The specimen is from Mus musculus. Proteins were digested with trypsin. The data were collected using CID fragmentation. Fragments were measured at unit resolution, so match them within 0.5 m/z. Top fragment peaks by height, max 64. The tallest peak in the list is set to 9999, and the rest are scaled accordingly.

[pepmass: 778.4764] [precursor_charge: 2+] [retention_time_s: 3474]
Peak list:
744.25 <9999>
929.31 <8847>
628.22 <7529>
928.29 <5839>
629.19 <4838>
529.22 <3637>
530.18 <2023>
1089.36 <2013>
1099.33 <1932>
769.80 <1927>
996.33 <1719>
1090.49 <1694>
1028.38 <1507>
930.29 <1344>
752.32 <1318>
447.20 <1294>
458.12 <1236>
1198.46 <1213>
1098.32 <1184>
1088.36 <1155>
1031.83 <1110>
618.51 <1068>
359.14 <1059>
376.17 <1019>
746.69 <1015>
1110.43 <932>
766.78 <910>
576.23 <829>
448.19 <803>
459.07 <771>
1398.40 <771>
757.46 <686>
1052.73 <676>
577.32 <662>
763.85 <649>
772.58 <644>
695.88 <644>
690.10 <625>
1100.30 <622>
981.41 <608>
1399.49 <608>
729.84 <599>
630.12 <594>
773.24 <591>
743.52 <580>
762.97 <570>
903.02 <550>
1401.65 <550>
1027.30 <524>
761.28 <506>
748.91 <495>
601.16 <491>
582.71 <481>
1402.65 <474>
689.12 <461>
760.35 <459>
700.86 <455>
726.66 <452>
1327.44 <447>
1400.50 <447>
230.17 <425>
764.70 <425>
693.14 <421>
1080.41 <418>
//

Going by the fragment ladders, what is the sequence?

A precursor at m/z 778.4764 with charge 2+ means a neutral mass of 1554.938 Da.

y-ion ladder, read starting at the C-terminus, from H2O plus a proton (19.018):
y1 376.17: +357.15 = K(+229.16)
y2 447.20: +71.03 = A
y3 576.23: +129.03 = E
y5 760.35: +184.12 = a gap that may be A + L/I, or P + S (this step gives no order)
y7 928.29: +167.94 = a gap that may be A + P (this step gives no order)
End of the y ladder to MH+: 627.66 = an unread stretch

Take a proton (1.007) as the start and read the b series from the N-terminus:
b1 359.14: +358.13 = E with the terminal +229.16
b2 458.12: +98.98 = V
b3 529.22: +71.10 = A
b4 628.22: +99.00 = V

What the steps support is (+229.16)-EVAV<gap 167.94><gap 184.12>EAK(+229.16); they leave the rest open.

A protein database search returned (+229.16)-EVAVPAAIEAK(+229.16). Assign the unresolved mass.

PA weighs 168.090, for the gap of 167.94.
AI weighs 184.121, for the gap of 184.12.
The whole peptide comes to 1554.939 Da, against 1554.938 measured.

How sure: very strong
Annotation: 359.14 -> b1+, 376.17 -> y1+, 447.20 -> y2+, 458.12 -> b2+, 529.22 -> b3+, 576.23 -> y3+, 628.22 -> b4+, 760.35 -> y5+, 928.29 -> y7+